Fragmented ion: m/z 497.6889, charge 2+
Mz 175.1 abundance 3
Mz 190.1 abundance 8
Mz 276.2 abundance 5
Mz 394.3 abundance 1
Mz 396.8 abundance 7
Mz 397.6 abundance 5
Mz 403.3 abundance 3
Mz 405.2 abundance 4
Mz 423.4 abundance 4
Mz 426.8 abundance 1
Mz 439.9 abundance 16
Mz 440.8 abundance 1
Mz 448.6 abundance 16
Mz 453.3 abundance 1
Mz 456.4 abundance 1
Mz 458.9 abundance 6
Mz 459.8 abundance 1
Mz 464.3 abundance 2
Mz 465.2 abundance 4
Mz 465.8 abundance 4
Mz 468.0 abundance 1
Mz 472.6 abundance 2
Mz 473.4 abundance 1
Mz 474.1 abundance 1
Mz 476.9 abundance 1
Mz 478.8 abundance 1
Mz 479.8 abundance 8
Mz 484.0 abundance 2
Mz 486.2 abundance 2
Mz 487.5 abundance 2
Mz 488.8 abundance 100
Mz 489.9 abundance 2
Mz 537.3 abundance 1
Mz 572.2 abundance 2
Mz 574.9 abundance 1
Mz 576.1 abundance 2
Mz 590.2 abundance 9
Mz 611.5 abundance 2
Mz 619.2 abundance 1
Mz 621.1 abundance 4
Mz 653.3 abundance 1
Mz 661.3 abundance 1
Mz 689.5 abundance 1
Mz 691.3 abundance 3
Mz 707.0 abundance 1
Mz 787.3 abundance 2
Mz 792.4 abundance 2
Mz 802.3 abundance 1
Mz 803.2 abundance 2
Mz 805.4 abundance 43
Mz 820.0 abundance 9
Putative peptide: [Acetyl]-M[Oxidation]NTS[Phospho]FTR
Posterior probability: 0.95
Formula: C37H60N11O17PS
Calculated mass: 993.3627 Da
Precursor error: +0.6 ppm
Matched intensity: 63%
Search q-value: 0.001
Organism: Mus musculus
Neutral mass: 993.363 Da
Order not fixed by the main ion series: F5-T6
Peak assignments:
- 175.1: y1
- 423.4: y3
- 590.2: y4
- 691.3: y5
- 805.4: y6
- 403.3: y6++
- 190.1: b1
- 405.2: b3
- 448.6: p-H3PO4++
- 488.8: p-H2O++

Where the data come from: The biological material was derived from Mus musculus. Protein digestion was performed with trypsin. MS used: LTQ Orbitrap. Fragment tolerance: 0.5 m/z.